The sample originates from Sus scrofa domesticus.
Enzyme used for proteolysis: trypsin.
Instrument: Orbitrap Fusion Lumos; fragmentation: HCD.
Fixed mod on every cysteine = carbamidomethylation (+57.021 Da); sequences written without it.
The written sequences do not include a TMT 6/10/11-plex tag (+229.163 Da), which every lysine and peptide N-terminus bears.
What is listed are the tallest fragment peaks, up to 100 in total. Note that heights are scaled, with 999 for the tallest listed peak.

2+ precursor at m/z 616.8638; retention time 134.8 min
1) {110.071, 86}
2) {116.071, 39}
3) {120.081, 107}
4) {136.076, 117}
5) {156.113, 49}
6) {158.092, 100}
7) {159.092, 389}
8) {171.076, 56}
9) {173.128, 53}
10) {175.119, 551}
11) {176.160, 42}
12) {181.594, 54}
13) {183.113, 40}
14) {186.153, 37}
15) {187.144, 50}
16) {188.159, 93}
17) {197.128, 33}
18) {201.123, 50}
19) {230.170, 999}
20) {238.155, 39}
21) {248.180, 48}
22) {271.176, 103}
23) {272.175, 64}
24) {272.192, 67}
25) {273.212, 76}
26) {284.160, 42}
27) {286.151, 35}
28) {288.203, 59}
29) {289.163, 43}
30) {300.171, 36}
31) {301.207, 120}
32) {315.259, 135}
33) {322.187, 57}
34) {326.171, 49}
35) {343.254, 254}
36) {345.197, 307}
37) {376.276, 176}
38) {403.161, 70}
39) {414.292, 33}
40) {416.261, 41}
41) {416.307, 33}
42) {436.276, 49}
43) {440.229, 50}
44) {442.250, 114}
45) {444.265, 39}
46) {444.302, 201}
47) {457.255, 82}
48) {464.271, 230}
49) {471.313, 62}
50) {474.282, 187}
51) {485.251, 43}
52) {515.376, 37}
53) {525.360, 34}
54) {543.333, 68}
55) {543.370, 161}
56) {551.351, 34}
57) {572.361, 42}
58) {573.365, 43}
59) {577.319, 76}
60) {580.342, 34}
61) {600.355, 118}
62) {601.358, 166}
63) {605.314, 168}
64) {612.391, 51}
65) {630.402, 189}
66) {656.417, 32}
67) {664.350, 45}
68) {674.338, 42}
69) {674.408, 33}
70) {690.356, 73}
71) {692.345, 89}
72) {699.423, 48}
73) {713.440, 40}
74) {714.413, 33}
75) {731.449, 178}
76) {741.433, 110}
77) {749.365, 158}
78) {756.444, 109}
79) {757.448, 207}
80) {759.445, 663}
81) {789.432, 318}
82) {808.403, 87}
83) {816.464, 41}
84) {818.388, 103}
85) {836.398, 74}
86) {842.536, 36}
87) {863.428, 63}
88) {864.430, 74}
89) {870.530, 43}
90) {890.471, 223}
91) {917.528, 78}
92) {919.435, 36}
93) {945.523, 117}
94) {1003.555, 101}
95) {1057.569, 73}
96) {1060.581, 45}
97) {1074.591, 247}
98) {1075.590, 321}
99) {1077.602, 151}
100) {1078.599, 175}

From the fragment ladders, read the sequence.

The precursor ion at m/z 616.8638 carries charge 2+, so its neutral mass is 1231.713 Da.

y ladder (C-terminus first), start = water + proton (19.018):
y1 175.119: +156.101 = R
y2 288.203: +113.084 = L/I
y3 474.282: +186.079 = W
y5 690.356: +216.074 = perhaps D + T, or E + S (order unknown)
y6 789.432: +99.076 = V
y7 890.471: +101.039 = T
From the last y ion up to MH+: 342.25 = L/I with the terminal +229.16

For the b series, read from the N-terminus and start from a proton (1.007):
b1 343.254: +342.247 = L/I with the terminal +229.16
b2 444.302: +101.048 = T
b3 543.370: +99.068 = V
b4 630.402: +87.032 = S
b5 759.445: +129.043 = E
b6 945.523: +186.078 = W
Final b -> MH+ less water: 269.19 = perhaps L/I + R (order unknown)

We match the spectrum to LTVSEWLR, calculated mass 1231.713 Da. The steps do not tell L from I, so the letters chosen there are not shown by the ladders.

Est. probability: 0.99
Fragment matches: y_1-NH3 (158.092); W immonium (159.092); y_1 (175.119); whole tag (230.170); y_2-NH3 (271.176); y_2 (288.203); a_1 (315.259); b_1 (343.254); int SEW (403.161); a_2 (416.307); b_2 (444.302); y_3-NH3 (457.255); y_3 (474.282); a_3 (515.376); b_3-H2O (525.360); b_3 (543.370); b_4-H2O (612.391); b_4 (630.402); y_5 (690.356); a_5 (731.449); b_5-H2O (741.433); b_5 (759.445); y_6 (789.432); y_7 (890.471); a_6 (917.528); b_6 (945.523)
Further peaks fit a co-eluting peptide: LQEVGILSTEELQR, charge 3, m/z 615.35; its peaks: y_3 (416.261); b_2 (471.313); b_3 (600.355); b_4 (699.423); b_5 (756.444)